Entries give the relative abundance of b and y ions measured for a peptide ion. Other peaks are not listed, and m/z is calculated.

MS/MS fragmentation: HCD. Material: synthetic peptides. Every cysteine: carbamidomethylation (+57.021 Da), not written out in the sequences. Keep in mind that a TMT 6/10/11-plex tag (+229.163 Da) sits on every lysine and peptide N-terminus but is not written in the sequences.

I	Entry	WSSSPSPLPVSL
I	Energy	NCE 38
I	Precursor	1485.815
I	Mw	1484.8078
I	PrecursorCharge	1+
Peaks
[219.134] 80 y2+
[318.202] 20 y3+
[415.255] 400 y4+
[416.250] 569 b1+
[503.282] 460 b2+
[528.339] 30 y5+
[590.314] 599 b3+
[625.392] 60 y6+
[677.346] 999 b4+
[774.398] 40 b5+
[809.477] 30 y8+
[861.430] 619 b6+
[958.483] 80 b7+
[1071.567] 250 b8+
[1168.620] 20 b9+
[1267.688] 20 b10+
//

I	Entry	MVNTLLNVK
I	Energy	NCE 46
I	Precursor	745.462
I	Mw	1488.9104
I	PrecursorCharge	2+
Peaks
[361.211] 999 b1+
[376.276] 420 y1+
[460.279] 390 b2+
[475.344] 180 y2+
[574.322] 629 b3+
[589.387] 170 y3+
[675.370] 519 b4+
[702.471] 80 y4+
[788.454] 210 b5+
[901.538] 50 b6+
[1015.581] 70 b7+
//

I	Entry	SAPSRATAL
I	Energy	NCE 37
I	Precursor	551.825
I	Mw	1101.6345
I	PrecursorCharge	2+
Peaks
[132.102] 180 y1+
[203.139] 340 y2+
[317.202] 440 b1+
[364.716] 609 b5++
[388.239] 999 b2+
[393.727] 80 y8++
[400.235] 100 b6++
[450.759] 180 b7++
[486.277] 350 b8++
[531.325] 80 y5+
[572.324] 300 b4+
[715.410] 480 y7+
[786.447] 420 y8+
//

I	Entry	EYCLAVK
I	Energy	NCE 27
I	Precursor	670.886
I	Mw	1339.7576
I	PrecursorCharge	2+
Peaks
[359.213] 879 b1+
[376.276] 999 y1+
[475.344] 350 y2+
[522.276] 370 b2+
[546.381] 539 y3+
[659.465] 410 y4+
[682.307] 380 b3+
[795.391] 360 b4+
[819.496] 330 y5+
[866.428] 400 b5+
[965.496] 360 b6+
[982.559] 480 y6+
//

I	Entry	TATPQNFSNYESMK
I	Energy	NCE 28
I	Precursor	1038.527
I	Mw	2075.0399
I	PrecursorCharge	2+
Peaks
[331.218] 180 b1+
[376.276] 250 y1+
[402.255] 270 b2+
[503.303] 999 b3+
[507.316] 120 y2+
[594.348] 250 y3+
[723.391] 100 y4+
[728.414] 90 b5+
[787.380] 200 y11++
[837.903] 60 y12++
[842.457] 80 b6+
[886.454] 100 y5+
[989.525] 130 b7+
[1000.497] 90 y6+
[1087.529] 130 y7+
[1190.600] 40 b9+
[1234.598] 80 y8+
[1348.641] 60 y9+
[1353.664] 40 b10+
[1482.706] 80 b11+
[1573.752] 440 y11+
[1674.799] 60 y12+
//

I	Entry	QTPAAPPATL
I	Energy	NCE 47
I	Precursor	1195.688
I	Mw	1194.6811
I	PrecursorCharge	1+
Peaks
[132.102] 20 y1+
[233.150] 150 y2+
[304.187] 20 y3+
[358.229] 999 b1+
[401.239] 70 y4+
[459.276] 460 b2+
[498.292] 80 y5+
[556.329] 40 b3+
[627.366] 130 b4+
[698.403] 10 b5+
//

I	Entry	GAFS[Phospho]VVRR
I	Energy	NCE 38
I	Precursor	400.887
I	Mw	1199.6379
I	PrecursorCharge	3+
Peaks
[120.081] 779 imm(F)
[166.114] 30 y2++
[175.119] 999 y1+
[215.648] 60 y3++
[265.182] 70 y4++
[287.192] 210 b1+
[331.220] 60 y2+
[358.229] 889 b2+
[430.288] 90 y3+
[505.297] 360 b3+
//

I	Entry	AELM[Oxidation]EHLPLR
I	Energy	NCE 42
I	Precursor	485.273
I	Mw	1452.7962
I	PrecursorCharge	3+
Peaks
[175.119] 609 y1+
[193.132] 20 y3++
[288.203] 50 y2+
[301.207] 150 b1+
[318.203] 100 y5++
[385.256] 999 y3+
[430.250] 679 b2+
[456.242] 30 y7++
[478.739] 70 b6++
[498.340] 470 y4+
[543.334] 490 b3+
[635.399] 160 y5+
[690.369] 80 b4+
[764.441] 60 y6+
[819.412] 80 b5+
//

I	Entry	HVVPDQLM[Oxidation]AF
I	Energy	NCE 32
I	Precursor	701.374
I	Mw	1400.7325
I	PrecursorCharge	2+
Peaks
[166.086] 30 y1+
[237.123] 40 y2+
[367.229] 90 b1+
[384.159] 70 y3+
[389.226] 20 b5++
[453.256] 569 b6++
[466.298] 220 b2+
[509.798] 310 b7++
[565.366] 999 b3+
[583.315] 130 b8++
[618.834] 20 b9++
[662.419] 10 b4+
[777.446] 230 b5+
[837.381] 50 y7+
[905.504] 370 b6+
[1018.588] 190 b7+
[1165.624] 20 b8+
//

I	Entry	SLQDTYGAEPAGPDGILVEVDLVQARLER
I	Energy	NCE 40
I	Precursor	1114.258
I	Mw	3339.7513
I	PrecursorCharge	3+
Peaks
[175.119] 480 y1+
[304.162] 40 y2+
[317.202] 390 b1+
[322.696] 10 y5++
[386.725] 30 y6++
[417.246] 120 y3+
[430.286] 300 b2+
[436.259] 40 y7++
[492.801] 639 y8++
[550.315] 40 y9++
[558.345] 340 b3+
[573.347] 30 y4+
[599.849] 120 y10++
[644.384] 30 y5+
[664.370] 50 y11++
[673.372] 999 b4+
[713.904] 50 y12++
[770.446] 80 y13++
[772.442] 40 y6+
[774.419] 490 b5+
[826.988] 30 y14++
[855.499] 539 y15++
[871.511] 40 y7+
[913.013] 10 y16++
[937.483] 280 b6+
[961.539] 40 y17++
[984.595] 250 y8+
[990.050] 60 y18++
[994.504] 539 b7+
[1025.568] 40 y19++
[1065.541] 569 b8+
[1074.095] 140 y20++
[1099.622] 50 y9+
[1174.134] 20 y22++
[1194.584] 749 b9+
[1198.690] 60 y10+
[1202.645] 20 y23++
[1284.177] 20 y24++
[1291.637] 40 b10+
[1327.733] 70 y11+
[1334.701] 60 y25++
[1362.674] 90 b11+
[1419.695] 60 b12+
[1426.801] 50 y12+
[1539.885] 30 y13+
[1631.775] 10 b14+
[1709.991] 30 y15+
//